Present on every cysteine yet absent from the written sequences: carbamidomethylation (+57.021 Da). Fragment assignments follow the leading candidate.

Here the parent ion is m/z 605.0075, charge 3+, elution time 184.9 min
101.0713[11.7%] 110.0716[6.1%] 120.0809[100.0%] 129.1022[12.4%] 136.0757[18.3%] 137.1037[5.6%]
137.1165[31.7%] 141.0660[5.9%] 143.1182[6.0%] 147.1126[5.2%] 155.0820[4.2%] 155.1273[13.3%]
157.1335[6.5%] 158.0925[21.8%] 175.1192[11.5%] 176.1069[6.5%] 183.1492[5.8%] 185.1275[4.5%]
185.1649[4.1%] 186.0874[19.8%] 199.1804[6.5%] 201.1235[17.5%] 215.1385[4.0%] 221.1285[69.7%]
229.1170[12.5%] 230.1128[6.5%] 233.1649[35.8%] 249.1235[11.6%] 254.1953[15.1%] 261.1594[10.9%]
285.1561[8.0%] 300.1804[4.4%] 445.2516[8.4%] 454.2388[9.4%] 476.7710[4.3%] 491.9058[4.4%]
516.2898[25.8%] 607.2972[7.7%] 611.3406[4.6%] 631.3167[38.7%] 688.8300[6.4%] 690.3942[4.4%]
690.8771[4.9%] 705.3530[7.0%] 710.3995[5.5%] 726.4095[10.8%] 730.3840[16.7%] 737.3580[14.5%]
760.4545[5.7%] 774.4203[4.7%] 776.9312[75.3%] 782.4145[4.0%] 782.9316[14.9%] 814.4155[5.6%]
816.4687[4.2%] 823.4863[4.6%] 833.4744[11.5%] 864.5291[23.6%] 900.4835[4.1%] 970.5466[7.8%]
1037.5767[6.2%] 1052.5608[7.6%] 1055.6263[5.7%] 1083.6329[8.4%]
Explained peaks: immonium Q 101.07 | immonium F 120.08 | internal GP 155.08 | y1-NH3+ 158.09 | y1+ 175.12 | internal LT 215.14 | internal TQ 230.11 | a2+ 233.16 | b2+ 261.16 | y4+ 445.25 | b9-H2O++ 476.77 | y5+ 516.29 | y6+ 631.32 | y14++ 726.41 | y7+ 730.38 | y15++ 776.93 | b7+ 816.47 | y16++ 833.47 | y9+ 900.48 | b9+ 970.55 | b10+ 1083.63
Best hit: FLTQRLGPGLVDAAQAR [very high, 99%]
PTMs: none | Cleavages seen: 11 of 16 | From protein: Amine oxidase [copper-containing] 3 (AOC3, Q16853) | Order not fixed by the main ion series: Q4-G7, A14-A16

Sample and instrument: Organism of origin: Homo sapiens. Sample details: material: formalin-fixed paraffin-embedded tumor tissue; clinical group: diffuse large B-cell lymphoma; mixed: patient tumor and super-SILAC cell line standard; extract: tryptic peptides, strong anion exchange fractionation. Proteins were subjected to digestion with trypsin. These are HCD spectra.